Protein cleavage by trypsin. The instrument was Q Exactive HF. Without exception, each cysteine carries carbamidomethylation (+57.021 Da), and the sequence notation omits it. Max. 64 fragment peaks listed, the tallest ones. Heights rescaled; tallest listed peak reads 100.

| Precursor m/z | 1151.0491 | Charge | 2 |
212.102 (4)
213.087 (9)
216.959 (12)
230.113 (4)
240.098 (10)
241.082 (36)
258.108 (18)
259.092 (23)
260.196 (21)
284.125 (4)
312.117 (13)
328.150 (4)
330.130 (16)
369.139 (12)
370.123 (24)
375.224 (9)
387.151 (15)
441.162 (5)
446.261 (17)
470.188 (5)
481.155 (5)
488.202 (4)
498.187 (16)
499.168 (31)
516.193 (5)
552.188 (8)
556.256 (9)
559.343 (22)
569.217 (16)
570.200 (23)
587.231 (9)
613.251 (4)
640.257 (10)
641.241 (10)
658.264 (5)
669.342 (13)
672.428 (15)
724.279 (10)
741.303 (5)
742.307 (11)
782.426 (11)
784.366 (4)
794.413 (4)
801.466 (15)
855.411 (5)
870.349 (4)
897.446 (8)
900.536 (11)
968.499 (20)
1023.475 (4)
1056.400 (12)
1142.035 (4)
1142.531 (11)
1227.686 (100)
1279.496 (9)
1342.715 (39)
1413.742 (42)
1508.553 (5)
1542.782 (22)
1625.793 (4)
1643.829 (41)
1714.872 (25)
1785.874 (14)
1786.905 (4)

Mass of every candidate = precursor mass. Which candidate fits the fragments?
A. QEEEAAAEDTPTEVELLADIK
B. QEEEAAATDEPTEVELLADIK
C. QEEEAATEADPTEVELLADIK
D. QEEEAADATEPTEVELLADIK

Which one? C, QEEEAATEADPTEVELLADIK.

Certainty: firm
Assignments: 213.087: int(DP), 230.113: a2, 240.098: b2-H2O, 241.082: b2-NH3, 258.108: b2, 259.092: int(EE), 260.196: y2, 284.125: int(ADP), 312.117: int(EEA-H2O), 328.150: int(PTE), 330.130: int(EEA), 369.139: b3-H2O, 370.123: b3-NH3, 375.224: y3, 387.151: b3, 446.261: y4, 498.187: b4-H2O, 499.168: b4-NH3, 516.193: b4, 556.256: int(PTEVE), 559.343: y5, 569.217: b5-H2O, 570.200: b5-NH3, 587.231: b5, 640.257: b6-H2O, 641.241: b6-NH3, 658.264: b6, 669.342: int(PTEVEL), 672.428: y6, 741.303: b7-H2O, 801.466: y7, 870.349: b8-H2O, 900.536: y8, 1056.400: b10-H2O, 1142.035: prec-H2O^2, 1142.531: prec-NH3^2, 1227.686: y11, 1342.715: y12, 1413.742: y13, 1542.782: y14, 1643.829: y15, 1714.872: y16